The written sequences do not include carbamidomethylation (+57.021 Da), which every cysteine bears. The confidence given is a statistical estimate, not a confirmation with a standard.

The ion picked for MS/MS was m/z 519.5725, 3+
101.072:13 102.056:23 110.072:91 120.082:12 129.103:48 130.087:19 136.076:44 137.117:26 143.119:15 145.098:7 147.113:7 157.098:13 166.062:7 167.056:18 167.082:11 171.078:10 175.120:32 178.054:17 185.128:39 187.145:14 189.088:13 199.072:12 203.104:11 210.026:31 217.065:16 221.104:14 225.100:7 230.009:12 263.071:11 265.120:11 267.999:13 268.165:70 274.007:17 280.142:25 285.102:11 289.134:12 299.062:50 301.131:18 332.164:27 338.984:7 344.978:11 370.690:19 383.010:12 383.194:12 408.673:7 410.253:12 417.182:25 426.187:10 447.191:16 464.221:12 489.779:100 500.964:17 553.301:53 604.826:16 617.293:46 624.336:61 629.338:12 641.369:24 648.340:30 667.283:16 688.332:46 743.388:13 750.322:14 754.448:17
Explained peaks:
y1: 185.13
y2: 332.16
y3: 447.19
y5: 617.29
y6: 688.33
b3: 280.14
b7: 667.28
y2-CH4SO: 268.17
y3-CH4SO: 383.19
y5-CH4SO: 553.30
y6-CH4SO: 624.34
b8-H2O: 750.32
b9-H2O++: 426.19
imm. E: 102.06
imm. H: 110.07
Shortlist:
- AAHSEGNTTAGLDM(+15.99)R(+10.01) [99%]
Formula: C54[13C]6H99N17[15N]4O25S; Precursor error: +2.1 ppm; Bond coverage: 7 of 14; From protein: T-complex protein 1 subunit beta (CCT2, P78371); Residues: 467-481; Neutral mass: 1555.696 Da; Order not shown by the fragments: A1-H3, S4-N7, G11-L12

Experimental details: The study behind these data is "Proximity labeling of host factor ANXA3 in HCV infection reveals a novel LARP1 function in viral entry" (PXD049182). The sample: organism: Homo sapiens; hepatitis C virus; strain: Huh7.5; material: cell lysate streptavidin pull-down; extract: biotinylated proteins, streptavidin enrichment, in-gel trypsin digest. Digested with trypsin. Mass spectrometer Q Exactive, fragmentation HCD.